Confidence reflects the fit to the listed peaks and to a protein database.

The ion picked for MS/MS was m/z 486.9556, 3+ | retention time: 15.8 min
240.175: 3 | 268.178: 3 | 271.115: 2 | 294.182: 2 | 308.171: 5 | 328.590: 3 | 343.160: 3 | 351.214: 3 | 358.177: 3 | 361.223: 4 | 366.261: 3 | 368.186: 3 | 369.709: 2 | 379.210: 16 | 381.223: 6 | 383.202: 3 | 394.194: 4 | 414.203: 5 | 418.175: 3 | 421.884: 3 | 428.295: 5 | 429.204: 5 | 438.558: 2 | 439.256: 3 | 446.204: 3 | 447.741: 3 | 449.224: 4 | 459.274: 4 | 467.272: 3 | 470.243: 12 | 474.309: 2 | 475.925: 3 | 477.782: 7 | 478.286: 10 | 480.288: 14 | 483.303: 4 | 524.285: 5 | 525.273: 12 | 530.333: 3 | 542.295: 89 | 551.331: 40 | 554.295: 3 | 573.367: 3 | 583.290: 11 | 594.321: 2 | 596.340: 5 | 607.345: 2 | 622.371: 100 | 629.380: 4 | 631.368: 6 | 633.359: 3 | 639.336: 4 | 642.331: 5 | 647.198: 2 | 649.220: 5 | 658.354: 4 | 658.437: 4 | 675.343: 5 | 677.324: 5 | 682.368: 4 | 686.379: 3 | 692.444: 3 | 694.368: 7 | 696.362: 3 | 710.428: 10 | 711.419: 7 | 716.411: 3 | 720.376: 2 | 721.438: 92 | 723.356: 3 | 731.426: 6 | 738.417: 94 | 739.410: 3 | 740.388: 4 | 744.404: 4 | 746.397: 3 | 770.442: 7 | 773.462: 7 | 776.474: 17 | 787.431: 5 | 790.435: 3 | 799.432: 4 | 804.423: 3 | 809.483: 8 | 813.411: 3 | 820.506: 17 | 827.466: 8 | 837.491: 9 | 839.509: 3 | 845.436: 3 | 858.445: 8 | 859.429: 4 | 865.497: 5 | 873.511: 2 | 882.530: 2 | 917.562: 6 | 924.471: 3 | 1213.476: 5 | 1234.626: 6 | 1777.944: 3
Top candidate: KNDLAPVVAAVHPK (0.99)
Modifications: none
Explained intensity: 61%
Bond coverage: 8 of 13
Source protein: Eukaryotic translation initiation factor 3 subunit M (AM587_10012272, W2MJJ7)
Organism: Phytophthora nicotianae
Order not shown by the fragments: K1-D3, L4-A5, H12-K14
Peak assignments: internal AVH = 308.17 | internal NDL = 343.16 | b3 = 358.18 | y7++ = 361.22 | b7++ = 369.71 | internal AAVH = 379.21 | y3 = 381.22 | internal NDLA = 414.20 | y9++ = 459.27 | y4 = 480.29 | b5-H2O = 524.29 | b5-NH3 = 525.27 | b5 = 542.30 | y5 = 551.33 | y6 = 622.37 | b6 = 639.34 | y7 = 721.44 | b7 = 738.42 | y8 = 820.51 | b8 = 837.49 | y9 = 917.56

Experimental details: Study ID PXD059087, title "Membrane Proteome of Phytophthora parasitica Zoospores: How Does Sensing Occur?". The biological source of the sample is Phytophthora nicotianae. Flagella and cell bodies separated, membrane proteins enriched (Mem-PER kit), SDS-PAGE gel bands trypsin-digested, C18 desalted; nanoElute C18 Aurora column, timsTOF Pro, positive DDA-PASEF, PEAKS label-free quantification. Conditions of this sample: material: zoospore flagella membrane fraction; time: zoospore stage; medium: V8 liquid medium, then 2% water agar for 7 days, zoospores released in water; extract: membrane-enriched (Mem-PER), SDS-PAGE gel band in-gel tryptic digest. Digestion protease: trypsin. These spectra were measured on timsTOF Pro.